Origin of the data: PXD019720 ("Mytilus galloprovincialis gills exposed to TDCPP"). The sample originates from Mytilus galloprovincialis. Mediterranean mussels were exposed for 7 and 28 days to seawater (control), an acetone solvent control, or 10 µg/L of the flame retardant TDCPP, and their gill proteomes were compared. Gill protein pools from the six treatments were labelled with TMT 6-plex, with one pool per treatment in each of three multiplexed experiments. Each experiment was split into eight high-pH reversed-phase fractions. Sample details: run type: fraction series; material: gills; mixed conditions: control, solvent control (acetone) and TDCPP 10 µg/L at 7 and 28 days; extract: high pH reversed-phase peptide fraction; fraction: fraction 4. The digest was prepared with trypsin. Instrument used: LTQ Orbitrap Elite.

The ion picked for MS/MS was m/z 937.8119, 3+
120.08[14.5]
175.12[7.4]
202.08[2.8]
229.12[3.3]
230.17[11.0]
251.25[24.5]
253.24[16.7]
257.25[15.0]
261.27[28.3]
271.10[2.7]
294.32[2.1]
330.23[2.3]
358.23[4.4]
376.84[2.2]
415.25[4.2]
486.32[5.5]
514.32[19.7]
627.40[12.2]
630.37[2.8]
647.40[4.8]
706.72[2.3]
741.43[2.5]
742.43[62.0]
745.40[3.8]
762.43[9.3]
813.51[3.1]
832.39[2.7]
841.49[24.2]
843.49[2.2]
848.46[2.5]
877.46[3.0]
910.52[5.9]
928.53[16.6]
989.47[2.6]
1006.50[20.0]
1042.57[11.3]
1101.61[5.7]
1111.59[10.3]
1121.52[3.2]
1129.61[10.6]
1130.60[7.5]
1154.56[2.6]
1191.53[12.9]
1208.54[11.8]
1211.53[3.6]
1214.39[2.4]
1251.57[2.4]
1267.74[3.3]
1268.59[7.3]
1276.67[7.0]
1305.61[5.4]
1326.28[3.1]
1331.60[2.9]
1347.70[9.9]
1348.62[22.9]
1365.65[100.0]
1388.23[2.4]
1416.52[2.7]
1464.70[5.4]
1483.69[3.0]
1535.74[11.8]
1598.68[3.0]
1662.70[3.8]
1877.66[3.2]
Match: [+229.1629]-QGVLDVSNSFAVPFDEDDK[+229.1629]DR 99%
Theoretical neutral mass: 2810.4128 Da | Intensity explained: 72% | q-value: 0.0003 | Protein: 26S proteasome regulatory subunit N8 (MGAL_10B087732, A0A8B6G4N0) | Species: Mytilus galloprovincialis | Measured neutral mass: 2810.414 Da | Order taken from the database: K19-D20
Assigned peaks: 1365.65 y9 | 742.43 b5 | 841.49 b6 | 1348.62 y9-17 | 1006.50 y6 | 514.32 b3 | 928.53 b7 | 120.08 imm. F | 627.40 b4 | 1535.74 y11 | 1042.57 b8 | 230.17 intact tag | 1129.61 b9 | 1111.59 b9-18 | 1347.70 b11 | 762.43 y4 | 175.12 y1 | 1268.59 y8 | 1276.67 b10 | 910.52 b7-18 | 1101.61 a9 | 486.32 a3 | 1464.70 y10 | 647.40 y3 | 358.23 b1 | 415.25 b2 | 745.40 y4-17 | 229.12 int(LD) | 1121.52 y7 | 813.51 a6 | 877.46 y5 | 630.37 y3-17 | 202.08 int(SN) | 989.47 y6-17 | 1251.57 y8-17 | 330.23 a1